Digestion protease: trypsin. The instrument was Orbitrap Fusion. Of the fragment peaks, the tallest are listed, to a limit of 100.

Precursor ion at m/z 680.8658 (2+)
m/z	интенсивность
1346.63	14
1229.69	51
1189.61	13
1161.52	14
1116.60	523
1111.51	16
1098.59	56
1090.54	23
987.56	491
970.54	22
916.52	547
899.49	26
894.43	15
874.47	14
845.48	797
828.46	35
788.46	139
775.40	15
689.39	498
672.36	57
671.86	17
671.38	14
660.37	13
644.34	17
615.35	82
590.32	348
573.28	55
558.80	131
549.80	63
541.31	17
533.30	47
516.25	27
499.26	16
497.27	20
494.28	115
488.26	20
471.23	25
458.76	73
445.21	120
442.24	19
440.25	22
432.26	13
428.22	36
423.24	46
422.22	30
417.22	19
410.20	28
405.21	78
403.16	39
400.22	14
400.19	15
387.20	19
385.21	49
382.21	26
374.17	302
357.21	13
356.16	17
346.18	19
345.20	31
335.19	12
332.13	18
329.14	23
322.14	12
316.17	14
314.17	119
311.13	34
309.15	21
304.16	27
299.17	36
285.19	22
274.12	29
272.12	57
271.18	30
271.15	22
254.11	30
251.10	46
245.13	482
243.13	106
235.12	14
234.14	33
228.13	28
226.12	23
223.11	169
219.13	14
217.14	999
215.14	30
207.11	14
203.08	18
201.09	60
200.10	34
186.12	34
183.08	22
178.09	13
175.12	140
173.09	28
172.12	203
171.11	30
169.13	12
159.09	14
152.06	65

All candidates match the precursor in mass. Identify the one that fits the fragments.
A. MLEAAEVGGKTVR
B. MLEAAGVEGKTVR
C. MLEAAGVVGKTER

Option C: MLEAAGVVGKTER. b and y ions matched to peaks: 15 for A, 19 for B and 22 for C.

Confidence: confident
What each peak is:
internal-EA-CO	173.09
y1	175.12
internal-EA-H2O	183.08
internal-GK	186.12
internal-AAG	200.10
internal-EA	201.09
internal-LE-CO	215.14
a2	217.14
internal-AGV	228.13
internal-LE	243.13
b2	245.13
internal-EAA-H2O	254.11
internal-EAA	272.12
internal-VGK	285.19
internal-AAGV	299.17
y2	304.16
internal-LEA	314.17
internal-EAAG	329.14
y6++	345.20
a3	346.18
b3-H2O	356.16
b3	374.17
internal-LEAA	385.21
y3	405.21
a4	417.22
y8++	423.24
b4	445.21
y9++	458.76
a5	488.26
y10++	494.28
b5	516.25
y4	533.30
y11-H2O++	549.80
y11++	558.80
y5	590.32
y12++	615.35
y6-H2O	671.38
precursor-H2O++	671.86
precursor-NH3++	672.36
y6	689.39
y7	788.46
y8-NH3	828.46
y8	845.48
y9-NH3	899.49
y9	916.52
y10-NH3	970.54
y10	987.56
y11-H2O	1098.59
y11	1116.60
y12	1229.69